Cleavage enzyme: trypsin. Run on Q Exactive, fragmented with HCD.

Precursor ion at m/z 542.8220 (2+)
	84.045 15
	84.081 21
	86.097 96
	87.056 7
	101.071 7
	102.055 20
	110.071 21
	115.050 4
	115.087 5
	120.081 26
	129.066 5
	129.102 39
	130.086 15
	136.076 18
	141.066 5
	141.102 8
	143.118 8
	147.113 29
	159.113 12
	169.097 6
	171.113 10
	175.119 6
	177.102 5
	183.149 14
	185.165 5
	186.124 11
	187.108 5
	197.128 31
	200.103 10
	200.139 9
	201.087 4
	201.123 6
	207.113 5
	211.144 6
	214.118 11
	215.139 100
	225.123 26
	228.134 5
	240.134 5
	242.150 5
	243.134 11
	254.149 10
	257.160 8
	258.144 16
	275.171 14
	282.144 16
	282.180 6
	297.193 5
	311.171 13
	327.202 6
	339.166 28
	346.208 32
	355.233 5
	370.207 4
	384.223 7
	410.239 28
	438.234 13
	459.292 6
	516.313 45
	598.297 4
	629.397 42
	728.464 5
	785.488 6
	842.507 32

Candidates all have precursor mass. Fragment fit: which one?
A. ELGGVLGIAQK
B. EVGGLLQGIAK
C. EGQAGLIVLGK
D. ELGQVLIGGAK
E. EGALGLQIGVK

The peptide is ELGGVLGIAQK (A).

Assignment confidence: 99%
Annotated peaks: imm E-18 = 84.045, imm K-17 = 84.081, imm L/I = 86.097, int GG-28 = 87.056, imm Q = 101.071, a_1 = 102.055, int GG = 115.050, y_1-18 = 129.102, y_1-17 = 130.086, int LG-28 = 143.118, y_1 = 147.113, int LG = 171.113, int AQ = 200.103, int GGV = 214.118, a_2 = 215.139, b_2-18 = 225.123, int LGG = 228.134, int GIA = 242.150, b_2 = 243.134, y_2-18 = 257.160, y_2-17 = 258.144, y_2 = 275.171, b_3-18 = 282.144, int LGGV = 327.202, b_4-18 = 339.166, y_3 = 346.208, int LGIA = 355.233, int GIAQ = 370.207, b_5-18 = 438.234, y_4 = 459.292, y_5 = 516.313, y_6 = 629.397, y_7 = 728.464, y_8 = 785.488, y_9 = 842.507